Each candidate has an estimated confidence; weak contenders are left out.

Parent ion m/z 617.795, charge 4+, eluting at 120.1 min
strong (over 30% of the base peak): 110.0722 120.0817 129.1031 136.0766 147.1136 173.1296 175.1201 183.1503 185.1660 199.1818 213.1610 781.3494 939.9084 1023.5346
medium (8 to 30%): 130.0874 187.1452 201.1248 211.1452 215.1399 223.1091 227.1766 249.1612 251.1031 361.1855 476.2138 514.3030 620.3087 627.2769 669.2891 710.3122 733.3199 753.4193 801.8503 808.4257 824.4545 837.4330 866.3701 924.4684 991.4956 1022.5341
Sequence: ILYSIFEHQFWC(+57.02)RPDDADR [99%]
Theoretical neutral mass: 2467.1379 Da | Bonds covered: 9 of 18 | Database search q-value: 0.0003 | From protein: glycine--tRNA ligase (GRS1, Q5A2A5) | Species: Candida albicans | Neutral mass: 2467.151 Da | Stretches of unproven order: Y3-I5, F10-D15, A17-D18
Identified fragments:
- H immonium, 110.0722
- F immonium, 120.0817
- Y immonium, 136.0766
- int. SI-CO, 173.1296
- y1, 175.1201
- a2, 199.1818
- int. SI, 201.1248
- int. YS-CO, 223.1091
- b2, 227.1766
- int. YS, 251.1031
- y3, 361.1855
- y4, 476.2138
- y10 2+, 669.2891
- y11 2+, 733.3199
- y12 2+, 801.8503
- y13 2+, 866.3701
- y14 2+, 939.9084

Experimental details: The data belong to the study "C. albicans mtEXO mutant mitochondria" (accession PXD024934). Biological source: Candida albicans. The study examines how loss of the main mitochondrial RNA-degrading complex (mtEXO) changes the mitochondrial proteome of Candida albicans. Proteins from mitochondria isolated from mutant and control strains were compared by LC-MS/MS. The digesting enzyme was trypsin. These are HCD spectra acquired on LTQ Orbitrap Elite.